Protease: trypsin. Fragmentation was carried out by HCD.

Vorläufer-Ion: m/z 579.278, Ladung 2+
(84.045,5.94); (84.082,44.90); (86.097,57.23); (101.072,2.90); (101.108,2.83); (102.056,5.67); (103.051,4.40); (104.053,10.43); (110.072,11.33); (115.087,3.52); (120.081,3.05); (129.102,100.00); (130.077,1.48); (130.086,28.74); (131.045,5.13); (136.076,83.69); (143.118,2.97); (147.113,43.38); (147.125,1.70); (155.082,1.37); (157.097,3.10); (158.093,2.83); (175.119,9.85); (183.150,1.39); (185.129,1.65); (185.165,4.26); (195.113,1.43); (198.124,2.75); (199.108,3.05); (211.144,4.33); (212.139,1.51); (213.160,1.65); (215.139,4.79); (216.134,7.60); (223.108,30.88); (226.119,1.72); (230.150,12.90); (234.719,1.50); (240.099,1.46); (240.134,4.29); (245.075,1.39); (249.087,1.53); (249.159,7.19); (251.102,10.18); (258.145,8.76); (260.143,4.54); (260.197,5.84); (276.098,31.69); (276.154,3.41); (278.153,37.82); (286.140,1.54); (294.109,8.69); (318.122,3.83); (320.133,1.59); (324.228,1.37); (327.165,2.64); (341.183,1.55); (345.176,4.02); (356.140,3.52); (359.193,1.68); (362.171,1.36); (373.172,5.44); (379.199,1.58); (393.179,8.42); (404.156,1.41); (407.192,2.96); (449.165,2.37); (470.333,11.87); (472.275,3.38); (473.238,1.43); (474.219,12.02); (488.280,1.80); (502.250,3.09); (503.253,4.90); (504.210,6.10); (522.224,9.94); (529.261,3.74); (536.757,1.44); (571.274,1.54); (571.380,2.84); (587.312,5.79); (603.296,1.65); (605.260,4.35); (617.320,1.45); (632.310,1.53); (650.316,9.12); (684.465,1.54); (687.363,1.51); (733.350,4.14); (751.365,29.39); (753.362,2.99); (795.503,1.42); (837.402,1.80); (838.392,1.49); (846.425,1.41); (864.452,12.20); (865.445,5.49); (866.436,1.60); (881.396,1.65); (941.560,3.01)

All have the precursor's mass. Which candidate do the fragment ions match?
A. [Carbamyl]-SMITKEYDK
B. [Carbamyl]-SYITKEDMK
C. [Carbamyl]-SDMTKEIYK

Choose B, [Carbamyl]-SYITKEDMK.

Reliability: 0.99
Assigned peaks:
147.11: y1
278.15: y2
393.18: y3
522.22: y4
650.32: y5
751.37: y6
864.45: y7
131.05: b1
294.11: b2
407.19: b3
129.10: y1-H2O
130.09: y1-NH3
260.14: y2-H2O
504.21: y4-H2O
632.31: y5-H2O
733.35: y6-H2O
276.10: b2-H2O
103.05: a1
379.20: a3
212.14: int. TK-H2O
215.14: int. IT
230.15: int. TK
240.13: int. KE-H2O
245.08: int. ED
258.15: int. KE
341.18: int. TKE-H2O
359.19: int. TKE
373.17: int. KED
472.28: int. ITKE
474.22: int. TKED
84.05: immonium E-H2O
84.08: immonium K-NH3
86.10: immonium L/I
101.11: immonium K
102.06: immonium E
104.05: immonium M
136.08: immonium Y